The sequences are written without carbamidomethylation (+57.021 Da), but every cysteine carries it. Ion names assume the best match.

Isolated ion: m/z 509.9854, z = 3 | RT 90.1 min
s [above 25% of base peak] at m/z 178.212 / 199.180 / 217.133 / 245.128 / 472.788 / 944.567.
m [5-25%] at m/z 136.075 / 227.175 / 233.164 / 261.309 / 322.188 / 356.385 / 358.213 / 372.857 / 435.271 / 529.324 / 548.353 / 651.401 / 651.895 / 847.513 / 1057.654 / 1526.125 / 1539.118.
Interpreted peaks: 322.188 [y2+ +FR], 435.271 [y3+ +L], 548.353 [y4+ +I], 847.513 [y6+ +GK[+114.0429]], 944.567 [y7+ +P], 472.788 [y7++], 1057.654 [y8+ +L], 529.324 [y8++], 227.175 [b2+ +II], 199.180 [a2+], 217.133 [PF-CO internal], 245.128 [PF internal], 358.213 [IPF internal]
Candidate sequences: {"IIPFLPGK[+114.0429]ILFR": "99%"}
Calculated mass: 1526.9337 Da; Precursor mass error: +0.4 ppm; Bond coverage: 7 of 11; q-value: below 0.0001

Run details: Species of origin: Homo sapiens. Sample details: strain: HEK293T; material: cells; genotype: mysterin RING finger mutant (H4014N) overexpression; extract: K-ε-GG ubiquitin remnant peptide enrichment. Proteolysis: trypsin. Acquisition: HCD on Orbitrap Fusion Lumos.